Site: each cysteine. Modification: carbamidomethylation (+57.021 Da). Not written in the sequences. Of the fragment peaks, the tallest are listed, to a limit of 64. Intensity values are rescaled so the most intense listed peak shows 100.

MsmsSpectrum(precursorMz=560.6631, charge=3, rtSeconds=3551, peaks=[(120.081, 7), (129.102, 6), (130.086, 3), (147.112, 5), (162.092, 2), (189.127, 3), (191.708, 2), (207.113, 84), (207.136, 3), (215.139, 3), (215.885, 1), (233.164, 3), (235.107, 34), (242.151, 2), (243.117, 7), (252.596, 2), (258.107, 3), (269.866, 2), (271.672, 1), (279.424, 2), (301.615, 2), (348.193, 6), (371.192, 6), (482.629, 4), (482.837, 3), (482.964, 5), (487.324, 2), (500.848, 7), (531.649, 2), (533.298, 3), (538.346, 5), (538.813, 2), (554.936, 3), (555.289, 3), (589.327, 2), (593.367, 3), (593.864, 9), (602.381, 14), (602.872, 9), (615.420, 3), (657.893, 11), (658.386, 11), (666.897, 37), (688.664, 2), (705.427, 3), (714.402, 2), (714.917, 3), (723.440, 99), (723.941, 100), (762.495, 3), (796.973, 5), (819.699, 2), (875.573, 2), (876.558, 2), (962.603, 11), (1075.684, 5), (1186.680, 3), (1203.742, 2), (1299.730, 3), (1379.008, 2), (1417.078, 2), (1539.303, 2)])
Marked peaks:
y1 +K 147.11
y4 +NLL 487.32
y5 +K 615.42
y6 +F 762.50
y7 +L 875.57
y8 +S 962.60
y9 +I 1075.68
y9^2 538.35
y10 +Q 1203.74
y10^2 602.38
y11^2 +E 666.90
y12^2 +L 723.44
y12^3 482.63
y13^2 +F 796.97
y13^3 531.65
b2 +SF 235.11
b3 +L 348.19
y1-18 129.10
y1-17 130.09
y10-18^2 593.37
y10-17^2 593.86
y11-18^2 657.89
y11-17^2 658.39
y12-17^2 714.92
a2 207.11
internal-QI 242.15
internal-EQ 258.11
internal-LEQ 371.19
imm F 120.08
y12^3 M+1 482.96
y12^2 M+1 723.94
Peptide call: SFLEQISLFKNLLK (very high, 99%)
Modifications: none
Calculated monoisotopic mass: 1678.9658 Da
Cleavages seen: 11 of 13
Order not fixed by the main ion series: N11-L13

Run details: The sample: run type: standard. Peptides were fragmented with HCD. The sample consists of synthetic peptides.